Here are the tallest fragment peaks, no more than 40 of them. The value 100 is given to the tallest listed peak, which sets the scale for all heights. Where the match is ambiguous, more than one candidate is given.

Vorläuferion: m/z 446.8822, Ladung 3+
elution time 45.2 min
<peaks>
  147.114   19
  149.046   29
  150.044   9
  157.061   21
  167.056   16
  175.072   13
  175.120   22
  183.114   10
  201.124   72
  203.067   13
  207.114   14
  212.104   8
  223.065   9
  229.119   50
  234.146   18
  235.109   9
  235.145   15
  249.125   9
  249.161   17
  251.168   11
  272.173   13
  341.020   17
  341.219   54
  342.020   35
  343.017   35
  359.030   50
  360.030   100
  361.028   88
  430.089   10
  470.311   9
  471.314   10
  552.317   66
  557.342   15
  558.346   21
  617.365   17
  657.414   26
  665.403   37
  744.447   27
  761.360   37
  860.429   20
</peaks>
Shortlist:
- SDLYVSDAFH[Carbamidomethyl]K - very low, 30%
- SDLYVSD[Carbamidomethyl]AFHK - very low, 5%
Same sequence; the site is what is uncertain.
Fragment assignments for the leading candidate: 761.360: y6, 860.429: y7, 147.114: y1, 175.072: a2, 203.067: b2

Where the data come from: Sample: Homo sapiens. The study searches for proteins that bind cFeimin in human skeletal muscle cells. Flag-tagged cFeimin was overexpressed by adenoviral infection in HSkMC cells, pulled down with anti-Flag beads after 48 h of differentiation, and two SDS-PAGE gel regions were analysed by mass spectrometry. Conditions of this sample: strain: HSkMC; material: skeletal muscle cells; genotype: overexpression of Flag-tagged cFeimin; treatment: adenoviral infection; bait Flag-cFeimin; time: 48 h differentiation; extract: anti-Flag (DYKDDDK) agarose pull-down; fraction: gel region 50-75 kDa. The proteins underwent trypsin digestion. Instrument used: Orbitrap Fusion. Fragmentation used: HCD.